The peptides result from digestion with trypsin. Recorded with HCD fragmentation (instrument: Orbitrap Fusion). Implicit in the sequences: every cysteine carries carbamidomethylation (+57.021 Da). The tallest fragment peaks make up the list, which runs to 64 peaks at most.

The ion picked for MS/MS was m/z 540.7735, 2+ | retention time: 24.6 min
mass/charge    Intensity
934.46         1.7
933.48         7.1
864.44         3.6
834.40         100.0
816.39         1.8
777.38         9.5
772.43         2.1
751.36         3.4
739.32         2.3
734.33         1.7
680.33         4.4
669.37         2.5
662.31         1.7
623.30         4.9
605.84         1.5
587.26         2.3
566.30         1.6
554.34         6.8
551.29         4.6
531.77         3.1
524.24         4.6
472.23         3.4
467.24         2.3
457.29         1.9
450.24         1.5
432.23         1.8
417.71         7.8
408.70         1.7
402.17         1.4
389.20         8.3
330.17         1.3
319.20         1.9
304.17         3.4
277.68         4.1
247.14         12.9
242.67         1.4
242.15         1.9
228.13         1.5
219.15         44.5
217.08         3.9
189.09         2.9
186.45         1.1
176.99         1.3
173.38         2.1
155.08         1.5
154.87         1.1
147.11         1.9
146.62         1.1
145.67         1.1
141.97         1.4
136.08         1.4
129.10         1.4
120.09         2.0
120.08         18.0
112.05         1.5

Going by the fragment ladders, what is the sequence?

The precursor sits at m/z 540.7735 with charge 2+, so the neutral mass is 1079.532 Da.

y ions, from the C-terminus, starting at water plus a proton (19.018):
y1 147.11: +128.09 = K
y3 319.20: +172.09 = a gap that may be A + T (this step gives no order)
y4 450.24: +131.04 = M
y5 551.29: +101.05 = T
y6 680.33: +129.04 = E
y7 777.38: +97.05 = P
y8 834.40: +57.02 = G
y9 933.48: +99.08 = V
Difference between MH+ and the last y ion: 147.06 = F

Series: b; read from: N-terminus; start: a proton (1.007):
b2 247.14: +246.13 = a gap that may be F + V (this step gives no order)
b3 304.17: +57.03 = G

That gives FVGPETM{172.09}K; these steps do not settle the rest.

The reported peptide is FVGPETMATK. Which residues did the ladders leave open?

- AT: calculated 172.085, observed 172.09
The whole peptide comes to 1079.532 Da, against 1079.532 measured.

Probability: 99%
Fragment annotation:
147.11: y(1)+ +K
319.20: y(3)+ +AT
450.24: y(4)+ +M
551.29: y(5)+ +T
680.33: y(6)+ +E
777.38: y(7)+ +P
389.20: y(7)++
834.40: y(8)+ +G
417.71: y(8)++
933.48: y(9)+ +V
467.24: y(9)++
247.14: b(2)+ +FV
304.17: b(3)+ +G
129.10: y(1)-H2O+
432.23: y(4)-H2O+
662.31: y(6)-H2O+
816.39: y(8)-H2O+
408.70: y(8)-H2O++
219.15: a(2)+
531.77: precursor-H2O++
155.08: int(GP)
120.08: Imm-F